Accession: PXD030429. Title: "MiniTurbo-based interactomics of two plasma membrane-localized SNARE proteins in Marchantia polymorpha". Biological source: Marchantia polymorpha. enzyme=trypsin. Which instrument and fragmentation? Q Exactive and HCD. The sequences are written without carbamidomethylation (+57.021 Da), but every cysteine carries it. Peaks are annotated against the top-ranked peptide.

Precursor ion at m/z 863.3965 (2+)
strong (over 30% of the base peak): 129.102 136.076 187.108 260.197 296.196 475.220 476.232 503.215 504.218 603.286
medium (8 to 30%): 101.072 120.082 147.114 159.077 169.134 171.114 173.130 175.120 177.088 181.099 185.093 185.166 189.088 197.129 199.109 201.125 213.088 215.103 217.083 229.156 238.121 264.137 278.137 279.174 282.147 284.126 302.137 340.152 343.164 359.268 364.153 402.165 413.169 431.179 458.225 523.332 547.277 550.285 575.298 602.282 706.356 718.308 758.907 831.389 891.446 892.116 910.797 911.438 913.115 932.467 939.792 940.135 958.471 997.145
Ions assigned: 476.232 = y5, 187.108 = a2, 215.103 = b2, 177.088 = y2, 413.169 = b4-H2O, 278.137 = y3, 120.082 = F immonium, 284.126 = b3-H2O, 431.179 = b4, 718.308 = b7-H2O, 831.389 = b8-H2O, 547.277 = y6, 364.153 = internal SEF, 159.077 = y2-H2O, 302.137 = b3, 458.225 = y5-H2O, 402.165 = internal SENA
Top candidate: DVSEFGTISENAPTTSA (90%)
Modified residues: none | Elemental formula: C72H112N18O31 | Mass error: +2.5 ppm | Share of listed intensity explained: 27% | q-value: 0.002 | Organism: Marchantia polymorpha | Observed mass: 1724.778 Da | Stretches of unproven order: D1-V2, F5-N11, P13-T14, S16-A17